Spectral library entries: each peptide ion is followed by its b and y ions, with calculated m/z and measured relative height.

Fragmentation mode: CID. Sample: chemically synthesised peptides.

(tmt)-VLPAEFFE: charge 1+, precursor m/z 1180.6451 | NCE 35
329.2386 4 b1
442.3227 53 b2
539.3754 3 b3
610.4125 15 b4
739.4551 100 b5
852.4138 33 y7
886.5236 68 b6
1033.5920 66 b7

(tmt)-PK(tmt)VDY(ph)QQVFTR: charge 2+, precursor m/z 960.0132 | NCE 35
276.1666 2 y2
327.2230 1 b1
423.2350 8 y3
522.3035 7 y4
568.7422 1 y8++
618.2764 5 y9++
650.3621 3 y5
684.4809 11 b2
699.3652 13 b7++
748.8994 8 b8++
778.4206 2 y6
783.5493 13 b3
796.9054 2 y10++
822.4336 4 b9++
872.9574 18 b10++
898.5762 100 b4
1021.4503 48 y7
1136.4772 10 y8
1141.6058 6 b5
1235.5457 11 y9
1269.6644 4 b6
1397.7230 5 b7
1496.7915 9 b8
1592.8035 2 y10
1643.8599 4 b9
1744.9076 4 b10

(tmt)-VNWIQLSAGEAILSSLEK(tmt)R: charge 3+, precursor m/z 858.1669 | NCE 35
266.6920 22 y2++
329.2386 36 b1
443.2816 27 b2
474.7874 13 y6++
531.3295 13 y7++
532.3768 29 y2
587.8715 18 y8++
623.3900 49 y9++
629.3608 56 b3
661.4194 13 y3
687.9113 16 y10++
716.4221 31 y11++
742.4449 84 b4
751.9406 20 y12++
774.5035 13 y4
795.4567 53 y13++
851.9987 24 y14++
861.5355 11 y5
870.5035 60 b5
916.0280 62 y15++
948.5676 71 y6
972.5700 58 y16++
983.5876 73 b6
1061.6516 73 y7
1065.6096 64 y17++
1070.6196 33 b7
1122.6311 100 y18++
1141.6567 16 b8
1174.7357 24 y8
1198.6782 13 b9
1199.6909 60 b18++
1245.7728 20 y9
1327.7208 27 b10
1374.8154 9 y10
1398.7579 11 b11
1431.8369 22 y11
1502.8740 13 y12
1511.8419 9 b12
1589.9060 13 y13
1624.9260 9 b13
1831.0486 9 y15

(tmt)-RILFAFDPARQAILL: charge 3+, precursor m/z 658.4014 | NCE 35
245.1860 2 y2
415.7761 2 b5++
489.3103 3 b6++
546.8238 100 b7++
595.3502 1 b8++
630.8687 1 b9++
708.9193 1 b10++
794.4665 2 y14++
808.4672 12 b12++
830.5450 1 b5
865.0092 20 b13++
881.5567 34 y8
921.5512 17 b14++
996.5837 1 y9
1092.6404 7 b7

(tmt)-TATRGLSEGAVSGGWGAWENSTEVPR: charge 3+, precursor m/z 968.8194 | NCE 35
272.1717 4 y2
301.1689 2 y5++
330.2055 2 b4++
331.2179 3 b1
344.6848 1 y6++
358.7163 2 b5++
371.2401 15 y3
401.7063 3 y7++
402.2550 5 b2
415.2583 3 b6++
458.7743 6 b7++
500.2827 7 y4
503.3027 3 b3
523.2956 28 b8++
551.8063 14 b9++
559.2673 3 y9++
587.3249 39 b10++
594.7858 2 y10++
601.3304 9 y5
623.2966 15 y11++
636.8591 34 b11++
659.4038 9 b4
680.3751 26 b12++
688.3624 20 y6
708.8859 22 b13++
716.4252 5 b5
737.3966 67 b14++
744.8469 5 y13++
773.3577 4 y14++
802.4053 57 y7
816.8737 88 y15++
829.5093 12 b6
830.4362 48 b15++
858.9470 98 b16++
866.4079 5 y16++
894.4655 100 b17++
901.9265 6 y17++
916.5413 12 b7
930.4372 4 y18++
931.4479 47 y8
987.5052 25 b18++
994.9585 2 y19++
1038.4745 11 y20++
1045.5840 11 b8
1052.0265 50 b19++
1095.0165 2 y21++
1102.6053 8 b9
1109.0480 19 b20++
1117.5272 54 y9
1123.5272 1 y22++
1152.5640 8 b21++
1173.6425 16 b10
1188.5643 21 y10
1201.5778 3 y23++
1203.0878 3 b22++
1245.5858 68 y11
1252.1017 3 y24++
1267.6091 61 b23++
1272.7109 28 b11
1287.6202 13 y25++
1317.1433 11 b24++
1359.7429 7 b12
1365.6697 10 b25++
1416.7644 6 b13
1431.6652 9 y12
1473.7859 13 b14
1488.6866 8 y13
1545.7081 11 y14
1632.7401 22 y15
1659.8652 4 b15
1716.8867 2 b16
1731.8085 2 y16
1787.9238 4 b17
1859.8671 6 y18

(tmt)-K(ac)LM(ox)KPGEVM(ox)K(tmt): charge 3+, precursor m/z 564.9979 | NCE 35
257.1835 3 b2++
262.1592 2 y2++
311.6934 7 y3++
330.7012 2 b3++
376.2757 22 y1
394.7487 80 b4++
400.2757 2 b1
443.2751 9 b5++
453.2518 100 y6++
471.7858 14 b6++
513.3598 2 b2
517.2993 1 y7++
523.3112 47 y2
536.3071 61 b7++
585.8413 38 b8++
590.8170 1 y8++
622.3796 34 y3
647.3590 8 y9++
659.3590 19 b9++
660.3952 4 b3
751.4221 8 y4
788.4902 42 b4
808.4436 10 y5
905.4964 63 y6
942.5644 1 b6
1071.6069 2 b7

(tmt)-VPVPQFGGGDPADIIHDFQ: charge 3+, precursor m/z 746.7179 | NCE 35
294.1448 1 y2
329.2386 4 b1
525.3598 52 b3
528.2615 32 y9++
546.2307 11 y4
585.7749 3 y10++
614.2856 3 y11++
622.4125 1 b4
642.7964 6 y12++
659.3148 29 y5
671.3071 13 y13++
750.4711 5 b5
772.3988 4 y6
857.3970 17 y16++
887.4258 7 y7
897.5396 9 b6
915.4910 8 b16++
954.5610 4 b7
955.4576 3 y18++
958.4629 4 y8
973.0045 9 b17++
1011.5825 2 b8
1046.5387 100 b18++
1055.5156 26 y9
1068.6040 2 b9
1170.5426 2 y10
1183.6309 13 b10
1227.5641 2 y11
1284.5854 2 y12
1341.6069 4 y13
1488.6754 1 y14